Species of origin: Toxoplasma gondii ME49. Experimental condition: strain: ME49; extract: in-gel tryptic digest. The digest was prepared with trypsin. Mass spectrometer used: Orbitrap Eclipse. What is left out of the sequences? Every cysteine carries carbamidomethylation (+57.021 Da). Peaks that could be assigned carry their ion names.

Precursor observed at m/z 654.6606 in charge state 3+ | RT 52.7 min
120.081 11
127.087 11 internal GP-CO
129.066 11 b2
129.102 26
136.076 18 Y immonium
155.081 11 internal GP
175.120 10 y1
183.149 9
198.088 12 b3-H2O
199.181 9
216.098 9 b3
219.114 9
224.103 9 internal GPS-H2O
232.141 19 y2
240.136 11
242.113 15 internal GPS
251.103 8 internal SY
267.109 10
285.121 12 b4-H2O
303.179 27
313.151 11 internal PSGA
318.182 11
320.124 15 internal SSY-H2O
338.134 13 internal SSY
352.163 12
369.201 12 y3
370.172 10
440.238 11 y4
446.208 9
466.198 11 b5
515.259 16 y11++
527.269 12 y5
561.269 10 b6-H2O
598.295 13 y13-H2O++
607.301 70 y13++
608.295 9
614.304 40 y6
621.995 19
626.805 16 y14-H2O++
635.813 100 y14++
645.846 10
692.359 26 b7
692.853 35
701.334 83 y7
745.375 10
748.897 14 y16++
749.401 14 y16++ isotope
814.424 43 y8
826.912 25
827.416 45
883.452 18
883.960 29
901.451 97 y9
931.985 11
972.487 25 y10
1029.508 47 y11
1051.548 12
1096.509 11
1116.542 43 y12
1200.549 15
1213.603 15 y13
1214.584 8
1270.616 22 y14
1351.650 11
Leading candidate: GASSYLLGPSGASLSSSAHGR (prob. 0.99)
Modified residues: none | Calculated mass: 1960.9603 Da | Mass error: -0.2 ppm | Explained intensity: 69% | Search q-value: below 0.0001 | Protein's organism: Toxoplasma gondii | Observed mass: 1960.960 Da | Stretches of unproven order: G1-A2, S4-Y5